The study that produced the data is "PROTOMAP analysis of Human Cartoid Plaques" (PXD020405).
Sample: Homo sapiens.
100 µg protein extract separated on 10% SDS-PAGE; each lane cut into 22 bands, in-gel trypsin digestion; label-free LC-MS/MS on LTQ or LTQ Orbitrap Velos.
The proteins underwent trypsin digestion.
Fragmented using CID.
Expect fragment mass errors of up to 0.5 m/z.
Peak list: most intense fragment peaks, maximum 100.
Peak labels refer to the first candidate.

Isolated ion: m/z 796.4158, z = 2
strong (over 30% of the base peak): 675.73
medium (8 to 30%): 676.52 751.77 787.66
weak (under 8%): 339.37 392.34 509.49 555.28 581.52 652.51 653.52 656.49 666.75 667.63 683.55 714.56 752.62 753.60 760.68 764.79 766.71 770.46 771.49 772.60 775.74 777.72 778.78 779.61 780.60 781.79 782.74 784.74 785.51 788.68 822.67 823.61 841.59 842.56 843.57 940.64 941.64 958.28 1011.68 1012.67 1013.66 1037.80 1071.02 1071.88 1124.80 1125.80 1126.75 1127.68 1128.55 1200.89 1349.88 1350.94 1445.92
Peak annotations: 675.73 is y12++; 787.66 is parent-H2O++; 751.77 is b7+; 1011.68 is y9+; 841.59 is y7+; 1012.67 is y9+ iso1; 770.46 is y6+; 940.64 is y8+; 752.62 is b7+ iso1; 652.51 is b6+; 581.52 is b5+; 842.56 is y7+ iso1; 1124.80 is y10+; 822.67 is b8+; 941.64 is y8+ iso1; 1125.80 is y10+ iso1; 771.49 is y6+ iso1; 653.52 is b6+ iso1; 1445.92 is b13+; 656.49 is y5+; 392.34 is y3+
Best candidate: LEPQIAVANTYAC(pam)K
Confidence: medium, 75%
Lower-ranked matches: none found
Neutral mass: 1590.817 Da